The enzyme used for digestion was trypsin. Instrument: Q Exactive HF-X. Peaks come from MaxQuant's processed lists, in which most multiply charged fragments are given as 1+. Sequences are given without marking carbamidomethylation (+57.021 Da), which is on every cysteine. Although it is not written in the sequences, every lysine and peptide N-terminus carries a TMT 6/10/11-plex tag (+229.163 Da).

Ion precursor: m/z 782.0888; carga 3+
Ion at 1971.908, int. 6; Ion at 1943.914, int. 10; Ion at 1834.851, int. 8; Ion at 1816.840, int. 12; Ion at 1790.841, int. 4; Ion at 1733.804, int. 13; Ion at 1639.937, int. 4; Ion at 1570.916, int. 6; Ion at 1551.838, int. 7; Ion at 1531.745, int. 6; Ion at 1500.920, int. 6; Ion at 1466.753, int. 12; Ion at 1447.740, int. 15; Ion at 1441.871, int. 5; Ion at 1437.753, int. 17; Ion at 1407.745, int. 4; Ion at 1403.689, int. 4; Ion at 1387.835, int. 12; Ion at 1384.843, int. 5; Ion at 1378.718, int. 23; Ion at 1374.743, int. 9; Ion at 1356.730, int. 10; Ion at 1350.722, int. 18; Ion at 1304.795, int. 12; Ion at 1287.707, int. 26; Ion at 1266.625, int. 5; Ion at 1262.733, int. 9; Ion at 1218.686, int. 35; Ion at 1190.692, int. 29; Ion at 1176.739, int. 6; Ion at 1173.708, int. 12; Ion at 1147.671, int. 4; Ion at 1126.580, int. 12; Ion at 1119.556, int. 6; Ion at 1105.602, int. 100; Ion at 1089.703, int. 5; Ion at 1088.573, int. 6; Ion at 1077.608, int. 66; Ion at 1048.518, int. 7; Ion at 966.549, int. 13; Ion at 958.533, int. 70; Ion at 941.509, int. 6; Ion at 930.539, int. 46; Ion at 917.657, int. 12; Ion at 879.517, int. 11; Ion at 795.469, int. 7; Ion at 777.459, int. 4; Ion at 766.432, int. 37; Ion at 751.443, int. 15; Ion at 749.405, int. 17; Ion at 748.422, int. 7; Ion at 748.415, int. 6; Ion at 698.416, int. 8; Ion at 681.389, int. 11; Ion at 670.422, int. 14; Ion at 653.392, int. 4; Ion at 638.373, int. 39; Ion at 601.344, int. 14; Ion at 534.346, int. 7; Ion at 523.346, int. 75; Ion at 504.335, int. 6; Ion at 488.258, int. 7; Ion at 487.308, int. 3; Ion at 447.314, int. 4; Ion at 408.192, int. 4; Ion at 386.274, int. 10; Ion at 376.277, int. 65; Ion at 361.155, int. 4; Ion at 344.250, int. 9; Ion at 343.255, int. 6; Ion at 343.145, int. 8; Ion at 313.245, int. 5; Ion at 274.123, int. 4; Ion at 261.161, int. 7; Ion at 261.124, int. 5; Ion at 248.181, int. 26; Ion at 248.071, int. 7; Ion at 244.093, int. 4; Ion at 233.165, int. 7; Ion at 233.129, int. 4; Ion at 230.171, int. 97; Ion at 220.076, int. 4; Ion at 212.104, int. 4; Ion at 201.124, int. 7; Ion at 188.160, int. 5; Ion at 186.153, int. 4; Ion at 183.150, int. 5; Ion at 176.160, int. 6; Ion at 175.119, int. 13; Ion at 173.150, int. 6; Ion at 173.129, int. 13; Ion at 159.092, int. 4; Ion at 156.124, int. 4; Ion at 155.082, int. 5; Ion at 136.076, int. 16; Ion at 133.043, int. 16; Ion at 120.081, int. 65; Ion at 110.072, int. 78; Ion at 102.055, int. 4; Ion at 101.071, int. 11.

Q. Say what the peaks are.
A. 376.277: y_1 +K; 523.346: y_2 +F; 638.373: y_3 +D; 766.432: y_4 +Q; 879.517: y_5 +I; 966.549: y_6 +S; 1126.580: y_7 +C; 386.274: b_1 +R; 698.416: b_4 +PNT; 795.469: b_5 +P; 958.533: b_6 +Y; 1105.602: b_7 +F; 1218.686: b_8 +I; 1378.718: b_9 +C; 748.422: y_4-H2O; 749.405: y_4-NH3; 681.389: b_4-NH3; 777.459: b_5-H2O; 941.509: b_6-NH3; 1088.573: b_7-NH3; 1447.740: b_10-H2O; 670.422: a_4; 930.539: a_6; 1077.608: a_7; 1190.692: a_8; 1350.722: a_9; 173.129: internal SI-CO; 201.124: internal SI; 212.104: internal PN; 220.076: internal CS-CO; 233.129: internal PY-CO; 233.165: internal FI-CO; 244.093: internal QD; 248.071: internal CS; 261.124: internal PY; 261.161: internal FI; 274.123: internal IC; 343.145: internal ICS-H2O; 361.155: internal ICS; 408.192: internal PYF; 101.071: imm. Q; 120.081: imm. F; 133.043: imm. C(cam); 136.076: imm. Y; 230.171: intact tag

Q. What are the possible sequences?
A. RPNTPYFICSIQDFK
Chance of being right: 0.99

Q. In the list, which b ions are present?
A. b1, b4, b5, b6, b7, b8 and b9.

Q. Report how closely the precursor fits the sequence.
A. m/z (calc) = 782.0890; error = -0.2 ppm.

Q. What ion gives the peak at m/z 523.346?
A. What appears at m/z 523.346 is y_2, namely the last 2 residues (FK), charge 1+.